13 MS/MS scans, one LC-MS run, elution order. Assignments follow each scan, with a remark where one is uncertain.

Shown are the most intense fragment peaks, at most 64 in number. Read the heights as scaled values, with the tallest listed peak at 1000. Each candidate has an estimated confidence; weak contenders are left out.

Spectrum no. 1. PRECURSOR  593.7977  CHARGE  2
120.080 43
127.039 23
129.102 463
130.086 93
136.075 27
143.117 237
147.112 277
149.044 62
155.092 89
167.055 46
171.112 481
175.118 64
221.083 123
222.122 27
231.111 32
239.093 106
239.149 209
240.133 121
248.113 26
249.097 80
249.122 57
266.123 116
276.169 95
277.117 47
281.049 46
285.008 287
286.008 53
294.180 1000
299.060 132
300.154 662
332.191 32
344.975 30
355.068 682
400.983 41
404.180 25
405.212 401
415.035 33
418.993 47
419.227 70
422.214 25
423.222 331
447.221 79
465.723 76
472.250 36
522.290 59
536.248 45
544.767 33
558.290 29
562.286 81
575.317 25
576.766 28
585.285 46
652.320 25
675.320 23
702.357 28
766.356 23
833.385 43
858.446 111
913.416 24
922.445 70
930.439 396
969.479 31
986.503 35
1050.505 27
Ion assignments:
m/z 175.118: y1 +R
m/z 675.320: y5
m/z 833.385: y7 +GT
m/z 930.439: y8 +P
m/z 465.723: y8++
m/z 913.416: y8-NH3
m/z 239.149: b2-H2O
m/z 240.133: b2-NH3
m/z 585.285: p-NH3++
Matches:
- QKPGTAQWDR, 70%

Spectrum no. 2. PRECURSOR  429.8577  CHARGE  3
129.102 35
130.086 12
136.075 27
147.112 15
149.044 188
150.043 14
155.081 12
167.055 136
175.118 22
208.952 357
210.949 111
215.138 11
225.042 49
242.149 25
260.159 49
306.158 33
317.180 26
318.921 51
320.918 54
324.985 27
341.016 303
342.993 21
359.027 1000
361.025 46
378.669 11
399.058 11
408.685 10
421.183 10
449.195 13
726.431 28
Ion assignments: none
Matches: none found

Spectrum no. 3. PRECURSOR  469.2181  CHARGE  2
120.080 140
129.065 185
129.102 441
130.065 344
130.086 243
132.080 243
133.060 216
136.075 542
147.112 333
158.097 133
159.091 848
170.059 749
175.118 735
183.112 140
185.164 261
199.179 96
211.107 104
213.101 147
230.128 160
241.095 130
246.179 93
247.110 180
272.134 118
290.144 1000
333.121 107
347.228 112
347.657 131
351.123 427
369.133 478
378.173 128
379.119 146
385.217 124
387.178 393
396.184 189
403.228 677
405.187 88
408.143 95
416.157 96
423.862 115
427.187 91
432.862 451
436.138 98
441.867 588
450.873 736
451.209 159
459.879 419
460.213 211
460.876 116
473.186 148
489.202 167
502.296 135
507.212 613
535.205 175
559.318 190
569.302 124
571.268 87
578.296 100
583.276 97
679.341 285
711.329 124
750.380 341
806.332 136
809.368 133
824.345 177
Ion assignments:
m/z 175.118: y1 +R
m/z 290.144: y2 +D
m/z 403.228: y3 +I
m/z 502.296: y4 +V
m/z 559.318: y5 +G
m/z 809.368: y7 +PE[Cation:Al]
m/z 405.187: y7++
m/z 129.065: b2 +GA
m/z 379.119: b4 +PE[Cation:Al]
m/z 436.138: b5 +G
m/z 535.205: b6 +V
m/z 272.134: y2-H2O
m/z 385.217: y3-H2O
m/z 347.657: y6-H2O++
m/z 396.184: y7-H2O++
m/z 351.123: a4
m/z 408.143: a5
m/z 507.212: a6
m/z 460.213: p-H2O++
Matches:
- GAPEGVIDR plus an aluminium ion in place of three protons (+23.958 Da), site not determined, 90%

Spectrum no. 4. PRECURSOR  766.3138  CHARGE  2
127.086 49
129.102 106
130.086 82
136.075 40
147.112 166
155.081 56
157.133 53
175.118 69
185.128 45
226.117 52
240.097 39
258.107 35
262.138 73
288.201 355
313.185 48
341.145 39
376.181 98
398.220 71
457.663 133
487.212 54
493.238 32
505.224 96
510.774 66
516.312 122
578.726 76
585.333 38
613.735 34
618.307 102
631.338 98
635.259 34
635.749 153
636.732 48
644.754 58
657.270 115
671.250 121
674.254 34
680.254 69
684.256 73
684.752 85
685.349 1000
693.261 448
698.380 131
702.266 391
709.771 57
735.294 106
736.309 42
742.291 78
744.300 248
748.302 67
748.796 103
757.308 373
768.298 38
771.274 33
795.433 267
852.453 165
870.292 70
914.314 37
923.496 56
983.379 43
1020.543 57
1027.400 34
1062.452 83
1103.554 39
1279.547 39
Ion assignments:
m/z 147.112: y1 +K
m/z 262.138: y2 +D
m/z 376.181: y3 +N
m/z 505.224: y4 +E
m/z 618.307: y5 +I
m/z 771.274: y6 +D[Cation:Ca]
m/z 674.254: y11++
m/z 709.771: y12++ +A
m/z 185.128: b2 +LA
m/z 313.185: b3 +Q
m/z 914.314: b8
m/z 1027.400: b9 +I
m/z 129.102: y1-H2O
m/z 130.086: y1-NH3
m/z 487.212: y4-H2O
m/z 157.133: a2
m/z 757.308: p-H2O++
Matches:
- LAQESTMDIENDK, carrying a calcium ion in place of two protons (+37.947 Da) at an undetermined site, 90%

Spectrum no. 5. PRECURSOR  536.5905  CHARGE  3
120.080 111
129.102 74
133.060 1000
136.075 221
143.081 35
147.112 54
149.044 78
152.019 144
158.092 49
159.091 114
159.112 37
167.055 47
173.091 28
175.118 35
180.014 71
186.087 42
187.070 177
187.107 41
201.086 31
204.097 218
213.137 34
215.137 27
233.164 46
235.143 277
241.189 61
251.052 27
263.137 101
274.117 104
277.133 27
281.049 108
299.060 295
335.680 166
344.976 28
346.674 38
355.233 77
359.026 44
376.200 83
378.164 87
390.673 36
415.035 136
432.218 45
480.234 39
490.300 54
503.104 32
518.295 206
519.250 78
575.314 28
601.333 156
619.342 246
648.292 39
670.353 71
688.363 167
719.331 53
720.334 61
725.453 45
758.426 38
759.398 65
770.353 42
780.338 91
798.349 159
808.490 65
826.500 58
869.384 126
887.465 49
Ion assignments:
m/z 147.112: y1 +K
m/z 432.218: y6
m/z 519.250: y7 +S
m/z 648.292: y8 +E
m/z 719.331: y9 +A
m/z 129.102: y1-H2O
m/z 187.107: y2-NH3
m/z 233.164: a2
m/z 120.080: immonium F
Matches:
- LFSGAAAAAEAESGGGGGK, 90%
Precursor mass error: -5.6 ppm | Bond coverage: 5 of 18

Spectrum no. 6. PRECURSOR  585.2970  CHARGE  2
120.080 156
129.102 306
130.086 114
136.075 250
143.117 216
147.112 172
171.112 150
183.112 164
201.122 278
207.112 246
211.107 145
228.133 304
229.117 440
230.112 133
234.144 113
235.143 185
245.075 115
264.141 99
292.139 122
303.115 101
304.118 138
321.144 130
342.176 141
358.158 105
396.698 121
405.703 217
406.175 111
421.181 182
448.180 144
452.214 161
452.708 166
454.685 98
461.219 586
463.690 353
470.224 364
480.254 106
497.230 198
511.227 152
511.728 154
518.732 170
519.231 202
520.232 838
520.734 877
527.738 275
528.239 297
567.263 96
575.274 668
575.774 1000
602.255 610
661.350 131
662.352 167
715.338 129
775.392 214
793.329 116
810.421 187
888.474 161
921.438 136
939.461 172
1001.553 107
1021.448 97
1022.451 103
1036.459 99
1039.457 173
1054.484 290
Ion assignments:
m/z 448.180: y3 +HEY
m/z 602.255: y5 +PG
m/z 715.338: y6 +L
m/z 228.133: b2 +VQ
m/z 342.176: b3 +N
m/z 211.107: b2-NH3
m/z 136.075: immonium Y
Matches:
- VQNLLPGHEY, 75%

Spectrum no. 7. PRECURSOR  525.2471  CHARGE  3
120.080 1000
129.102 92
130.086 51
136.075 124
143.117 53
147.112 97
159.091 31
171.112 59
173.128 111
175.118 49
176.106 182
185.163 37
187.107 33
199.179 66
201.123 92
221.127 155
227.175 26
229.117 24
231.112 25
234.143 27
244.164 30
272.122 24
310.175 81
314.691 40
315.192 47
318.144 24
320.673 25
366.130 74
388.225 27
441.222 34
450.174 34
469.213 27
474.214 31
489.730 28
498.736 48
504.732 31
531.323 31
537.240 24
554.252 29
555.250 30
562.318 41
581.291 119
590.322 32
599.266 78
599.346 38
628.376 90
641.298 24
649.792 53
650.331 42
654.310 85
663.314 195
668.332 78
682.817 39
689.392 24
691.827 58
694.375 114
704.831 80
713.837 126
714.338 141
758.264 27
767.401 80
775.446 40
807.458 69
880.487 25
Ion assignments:
m/z 147.112: y1 +K
m/z 234.143: y2 +S
m/z 562.318: y5 +TVQ
m/z 498.736: y9++
m/z 663.314: y12++ +SIE
m/z 713.837: y13++ +T
m/z 129.102: y1-H2O
m/z 130.086: y1-NH3
m/z 489.730: y9-H2O++
m/z 554.252: y10-H2O++
m/z 654.310: y12-H2O++
m/z 704.831: y13-H2O++
m/z 231.112: b2-H2O
m/z 318.144: b3-H2O
m/z 221.127: a2
m/z 173.128: int SI-CO
m/z 201.123: int SI
m/z 120.080: immonium F
m/z 714.338: y13++ 13C
Matches:
- FTSIEDAPITVQSK, carrying a calcium ion in place of two protons (+37.947 Da) at an undetermined site, 40%

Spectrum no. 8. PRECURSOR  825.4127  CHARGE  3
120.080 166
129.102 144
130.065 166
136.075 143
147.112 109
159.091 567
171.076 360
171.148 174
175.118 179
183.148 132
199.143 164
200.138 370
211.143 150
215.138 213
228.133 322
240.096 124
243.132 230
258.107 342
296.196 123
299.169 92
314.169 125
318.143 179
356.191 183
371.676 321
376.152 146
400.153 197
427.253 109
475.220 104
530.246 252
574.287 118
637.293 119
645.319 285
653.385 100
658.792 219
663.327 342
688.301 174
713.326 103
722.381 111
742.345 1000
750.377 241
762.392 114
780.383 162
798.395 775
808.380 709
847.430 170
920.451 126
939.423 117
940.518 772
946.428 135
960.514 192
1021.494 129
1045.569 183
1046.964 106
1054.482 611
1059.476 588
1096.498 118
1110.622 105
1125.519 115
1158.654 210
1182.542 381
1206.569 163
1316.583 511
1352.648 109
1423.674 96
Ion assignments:
m/z 175.118: y1 +R
m/z 475.220: y4 +QGD
m/z 742.345: y7 +P[Oxidation]GP
m/z 371.676: y7++
m/z 946.428: y9 +GF
m/z 1059.476: y10 +P[Oxidation]
m/z 530.246: y10++
m/z 1316.583: y13 +P[Oxidation]GS
m/z 658.792: y13++
m/z 199.143: b2 +VV
m/z 296.196: b3 +P
m/z 1045.569: b12
m/z 1158.654: b13 +L
m/z 171.148: a2
m/z 240.096: int P[Oxidation]GS-H2O
m/z 258.107: int P[Oxidation]GS
m/z 318.143: int P[Oxidation]GF
m/z 120.080: immonium F
Matches:
- VVPLP[Oxidation]GPP[Oxidation]GAAGLP[Oxidation]GSP[Oxidation]GFP[Oxidation]GPQGDR, 30%

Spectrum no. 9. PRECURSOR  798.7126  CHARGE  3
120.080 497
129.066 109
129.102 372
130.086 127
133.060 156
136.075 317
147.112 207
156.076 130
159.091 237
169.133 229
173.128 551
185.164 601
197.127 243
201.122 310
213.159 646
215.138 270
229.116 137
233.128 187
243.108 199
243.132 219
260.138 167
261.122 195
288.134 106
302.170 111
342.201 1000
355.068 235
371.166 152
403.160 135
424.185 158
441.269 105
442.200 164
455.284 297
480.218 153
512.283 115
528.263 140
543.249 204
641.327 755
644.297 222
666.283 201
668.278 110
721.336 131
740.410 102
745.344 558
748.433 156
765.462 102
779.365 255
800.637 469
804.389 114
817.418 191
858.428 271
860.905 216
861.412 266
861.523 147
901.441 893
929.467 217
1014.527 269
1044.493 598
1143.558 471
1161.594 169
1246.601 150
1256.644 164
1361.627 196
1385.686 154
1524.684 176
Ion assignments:
m/z 147.112: y1 +K
m/z 512.283: y4 +HVE
m/z 817.418: y7 +TGF
m/z 1246.601: y12
m/z 1361.627: y13 +D
m/z 1524.684: y14 +Y
m/z 860.905: y16++ +PV
m/z 201.122: b2 +SL
m/z 302.170: b3 +T
m/z 129.102: y1-H2O
m/z 130.086: y1-NH3
m/z 173.128: a2
m/z 403.160: int TWD
m/z 120.080: immonium F
m/z 136.075: immonium Y
m/z 159.091: immonium W
m/z 861.412: y16++ 13C
Matches:
- SLTWDAPVYDGGSEVTGFHVEK, 90%
Precursor mass error: -0.7 ppm | Bond coverage: 9 of 21

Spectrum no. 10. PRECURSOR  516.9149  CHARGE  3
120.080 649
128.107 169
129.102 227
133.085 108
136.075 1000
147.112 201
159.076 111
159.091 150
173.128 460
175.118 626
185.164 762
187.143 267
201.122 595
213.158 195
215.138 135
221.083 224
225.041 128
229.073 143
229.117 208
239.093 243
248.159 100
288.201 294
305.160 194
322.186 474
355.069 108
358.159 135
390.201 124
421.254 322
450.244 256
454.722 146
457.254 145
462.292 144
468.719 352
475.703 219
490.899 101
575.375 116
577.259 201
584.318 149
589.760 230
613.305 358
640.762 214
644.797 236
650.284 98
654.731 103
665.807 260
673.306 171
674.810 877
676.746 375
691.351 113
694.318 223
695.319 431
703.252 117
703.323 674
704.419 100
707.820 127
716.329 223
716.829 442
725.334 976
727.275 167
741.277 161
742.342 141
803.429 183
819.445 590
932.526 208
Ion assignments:
m/z 175.118: y1 +R
m/z 322.186: y2 +F
m/z 450.244: y3 +Q
m/z 613.305: y4 +Y
m/z 742.342: y5 +E
m/z 589.760: y9++
m/z 674.810: y11++ +GL
m/z 725.334: y12++ +T
m/z 201.122: b2 +VT
m/z 305.160: y2-NH3
m/z 665.807: y11-H2O++
m/z 716.329: y12-H2O++
m/z 716.829: y12-NH3++
m/z 173.128: a2
m/z 159.076: int TG
m/z 185.164: int LV-CO
m/z 213.158: int LV
m/z 120.080: immonium F
m/z 136.075: immonium Y
Matches:
- VTGLVEGLEYQFR plus a calcium ion in place of two protons (+37.947 Da), site not determined, 90%

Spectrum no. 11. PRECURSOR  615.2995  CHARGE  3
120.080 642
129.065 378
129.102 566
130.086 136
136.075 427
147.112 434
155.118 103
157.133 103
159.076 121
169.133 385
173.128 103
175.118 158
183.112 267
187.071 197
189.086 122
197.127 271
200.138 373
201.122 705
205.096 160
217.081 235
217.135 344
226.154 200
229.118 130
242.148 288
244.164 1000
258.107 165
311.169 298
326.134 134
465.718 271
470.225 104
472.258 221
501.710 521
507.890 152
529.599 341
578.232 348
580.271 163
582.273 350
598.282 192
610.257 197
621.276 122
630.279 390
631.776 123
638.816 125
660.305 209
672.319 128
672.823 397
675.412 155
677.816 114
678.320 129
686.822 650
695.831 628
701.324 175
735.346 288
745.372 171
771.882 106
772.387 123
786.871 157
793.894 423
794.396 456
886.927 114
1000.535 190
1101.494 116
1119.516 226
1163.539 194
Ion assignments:
m/z 147.112: y1 +K
m/z 244.164: y2 +P
m/z 472.258: y4 +PM
m/z 1163.539: y11
m/z 582.273: y11++
m/z 638.816: y12++ +I
m/z 695.831: y13++ +N
m/z 745.372: y14++ +V
m/z 793.894: y15++ +P
m/z 529.599: y15+++
m/z 886.927: y17++ +GE
m/z 129.065: b2 +AG
m/z 258.107: b3 +E
m/z 1101.494: b11
m/z 129.102: y1-H2O
m/z 130.086: y1-NH3
m/z 226.154: y2-H2O
m/z 686.822: y13-H2O++
m/z 311.169: int PVN
m/z 794.396: y15++ 13C
Matches:
- AGEPVNIPADVTGLPMPK, carrying a calcium ion in place of two protons (+37.947 Da) at an undetermined site, 90%

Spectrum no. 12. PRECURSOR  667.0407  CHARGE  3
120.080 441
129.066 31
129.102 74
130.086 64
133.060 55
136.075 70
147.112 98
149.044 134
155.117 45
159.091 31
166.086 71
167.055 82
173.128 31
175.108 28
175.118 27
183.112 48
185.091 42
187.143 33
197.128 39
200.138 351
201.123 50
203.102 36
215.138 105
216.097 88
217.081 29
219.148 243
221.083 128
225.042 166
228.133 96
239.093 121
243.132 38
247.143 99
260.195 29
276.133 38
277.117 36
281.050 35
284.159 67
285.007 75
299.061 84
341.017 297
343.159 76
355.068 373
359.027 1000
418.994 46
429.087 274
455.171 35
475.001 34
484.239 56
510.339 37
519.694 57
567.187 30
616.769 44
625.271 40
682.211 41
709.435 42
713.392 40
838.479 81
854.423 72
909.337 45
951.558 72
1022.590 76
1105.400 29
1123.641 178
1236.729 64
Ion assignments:
m/z 147.112: y1 +K
m/z 260.195: y2 +L
m/z 187.143: y3++ +L
m/z 510.339: y4 +H
m/z 709.435: y6 +AQ
m/z 838.479: y7 +E
m/z 951.558: y8 +I
m/z 1022.590: y9 +A
m/z 1123.641: y10 +T
m/z 1236.729: y11 +I
m/z 247.143: b2 +VF
m/z 129.102: y1-H2O
m/z 130.086: y1-NH3
m/z 219.148: a2
m/z 120.080: immonium F
Matches:
- VFTTVSQITAIEAQHLLK, 99%
Precursor mass error: -7.3 ppm | Bond coverage: 11 of 17

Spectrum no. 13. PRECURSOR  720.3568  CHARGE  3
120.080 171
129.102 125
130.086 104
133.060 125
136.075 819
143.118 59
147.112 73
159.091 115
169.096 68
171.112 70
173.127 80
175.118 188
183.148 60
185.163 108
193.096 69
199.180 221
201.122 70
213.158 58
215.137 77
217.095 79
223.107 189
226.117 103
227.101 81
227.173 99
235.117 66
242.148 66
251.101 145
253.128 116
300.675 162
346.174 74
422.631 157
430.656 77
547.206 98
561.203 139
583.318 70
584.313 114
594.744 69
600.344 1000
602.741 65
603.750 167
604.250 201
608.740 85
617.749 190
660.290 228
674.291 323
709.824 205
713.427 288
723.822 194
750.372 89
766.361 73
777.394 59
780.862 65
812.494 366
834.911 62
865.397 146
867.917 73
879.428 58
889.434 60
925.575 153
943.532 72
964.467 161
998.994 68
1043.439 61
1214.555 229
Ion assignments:
m/z 175.118: y1 +R
m/z 600.344: y5
m/z 300.675: y5++
m/z 713.427: y6 +I
m/z 812.494: y7 +V
m/z 925.575: y8 +L
m/z 777.394: y14++
m/z 251.101: b2 +YS
m/z 583.318: y5-NH3
m/z 889.434: y16-H2O++
m/z 346.174: b3-H2O
m/z 223.107: a2
m/z 136.075: immonium Y
Matches:
- YSIQNTDSSSLLVIPQVTR with a calcium ion in place of two protons (+37.947 Da); the site is not settled, 40%

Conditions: Origin (species): Mus musculus. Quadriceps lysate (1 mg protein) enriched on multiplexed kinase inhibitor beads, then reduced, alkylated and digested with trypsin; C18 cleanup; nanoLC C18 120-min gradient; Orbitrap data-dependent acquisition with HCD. The sample: strain: C57BL/6J; material: quadriceps muscle; extract: multiplexed kinase inhibitor bead enrichment. enzyme=trypsin. Measured on Q Exactive HF (HCD).